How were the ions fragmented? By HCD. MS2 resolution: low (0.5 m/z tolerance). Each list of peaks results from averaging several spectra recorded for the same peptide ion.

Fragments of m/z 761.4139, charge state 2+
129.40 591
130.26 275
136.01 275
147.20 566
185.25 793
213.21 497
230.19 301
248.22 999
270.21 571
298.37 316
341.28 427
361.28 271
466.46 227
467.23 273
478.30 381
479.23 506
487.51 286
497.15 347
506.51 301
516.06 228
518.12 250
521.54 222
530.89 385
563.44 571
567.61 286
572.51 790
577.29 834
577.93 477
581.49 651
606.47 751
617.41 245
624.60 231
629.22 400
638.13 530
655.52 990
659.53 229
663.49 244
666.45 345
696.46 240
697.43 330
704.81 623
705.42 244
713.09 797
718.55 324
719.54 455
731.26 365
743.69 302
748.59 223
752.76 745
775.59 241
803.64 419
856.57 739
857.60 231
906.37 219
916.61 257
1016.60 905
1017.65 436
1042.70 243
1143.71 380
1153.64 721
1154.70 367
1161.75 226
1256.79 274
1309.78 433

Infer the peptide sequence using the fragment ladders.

Precursor (2+) at m/z 761.4139: neutral mass 1520.813 Da.

y ladder, read from the C-terminal end, beginning with water plus a proton (19.018):
y1 147.20: +128.18 = K/Q
y2 248.22: +101.02 = T
y3 361.28: +113.06 = L/I
y? 606.47: +245.19 = tentatively M + N, order unknown
y? 719.54: +113.07 = L/I
y? 856.57: +137.03 = H
y? 1016.60: +160.03 = tentatively C + G, order unknown
y? 1153.64: +137.04 = H
y? 1309.78: +156.14 = tentatively R, or G + V, order unknown
What remains between the final y ion and the whole peptide (MH+)? 212.04 = tentatively D + P, or L/I + V, order unknown

From a start of one proton (1.007), the b ions read from the N-terminal end:
b2 213.21: +212.20 = tentatively D + P, or L/I + V, order unknown
b3 270.21: +57.00 = G
b5 506.51: +236.30 = tentatively H + V, order unknown
b? 666.45: +159.94 = tentatively C + G, order unknown
b? 916.61: +250.16 = tentatively C + F, or C + M(+15.99), or H + L/I, or S + Y, order unknown
b? 1161.75: +245.14 = tentatively M + N, order unknown
Remaining mass between the last b ion and MH+ - H2O: 342.06 = tentatively R + W, order unknown

Given the precursor mass, the b ion at 270.21 and the y ion at 1153.64 break bonds that are 98.98 apart: V

Reading, N- to C-terminus: [212.20]GVH[159.94]HL[245.14]LT(K/Q) (unresolved stretches are given as masses). Leu and Ile weigh the same, so both are written L.

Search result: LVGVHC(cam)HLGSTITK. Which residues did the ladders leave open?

The gap of 212.20 is LV, calculated 212.152.
The gap of 159.94 is C(cam), calculated 160.031.
The gap of 245.14 is GST, calculated 245.101.
Its calculated mass is 1520.813 Da, and the precursor gives 1520.813.

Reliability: 99%
Fragment assignments:
- y2, 248.22
- y12^2, 655.52
- y9, 1016.60
- y10^2, 577.29
- a2, 185.25
- y6, 606.47
- parent-18^2, 752.76
- y8, 856.57
- y10, 1153.64
- b11^2, 581.49
- b3, 270.21
- y1, 147.20
- b2, 213.21
- y7, 719.54
- y9 iso1, 1017.65
- y12, 1309.78
- b10^2, 530.89
- y10 iso1, 1154.70
- b6, 666.45
- b5, 506.51
- b9^2, 487.51
- b12-18, 1256.79
- y3, 361.28
- b8, 916.61
- b10-18, 1042.70
- y8 iso1, 857.60
- b11, 1161.75